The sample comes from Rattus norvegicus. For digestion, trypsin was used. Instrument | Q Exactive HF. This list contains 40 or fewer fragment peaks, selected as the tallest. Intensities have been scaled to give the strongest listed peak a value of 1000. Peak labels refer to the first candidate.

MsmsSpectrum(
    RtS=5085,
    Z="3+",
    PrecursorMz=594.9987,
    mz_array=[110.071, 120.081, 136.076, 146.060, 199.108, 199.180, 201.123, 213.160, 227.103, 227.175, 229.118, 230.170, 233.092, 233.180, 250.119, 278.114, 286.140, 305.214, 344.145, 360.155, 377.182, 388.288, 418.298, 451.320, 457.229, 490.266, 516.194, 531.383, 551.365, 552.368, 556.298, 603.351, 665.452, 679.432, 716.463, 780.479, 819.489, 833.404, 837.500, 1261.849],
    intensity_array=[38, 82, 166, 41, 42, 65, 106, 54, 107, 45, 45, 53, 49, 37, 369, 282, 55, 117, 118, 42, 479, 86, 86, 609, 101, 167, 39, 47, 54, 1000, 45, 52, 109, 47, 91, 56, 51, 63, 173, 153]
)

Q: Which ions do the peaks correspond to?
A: 136.076 is imm(Y) | 199.180 is internal LI-CO | 201.123 is internal ID-CO | 213.160 is internal VL | 227.175 is internal LI | 229.118 is internal ID | 250.119 is a(2) | 278.114 is b(2) | 286.140 is internal DIG | 305.214 is cleaved tag | 344.145 is internal IDD | 360.155 is b(3)-NH3 | 377.182 is b(3) | 451.320 is y(1) | 457.229 is internal LIDD | 490.266 is b(4) | 552.368 is y(2) | 603.351 is b(5) | 665.452 is y(3) | 780.479 is y(4) | 819.489 is y(5)-H2O | 833.404 is b(7) | 837.500 is y(5)

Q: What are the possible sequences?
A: NYVLIDDIGDITK(+304.21)
Probability: 0.99
Also possible: none in contention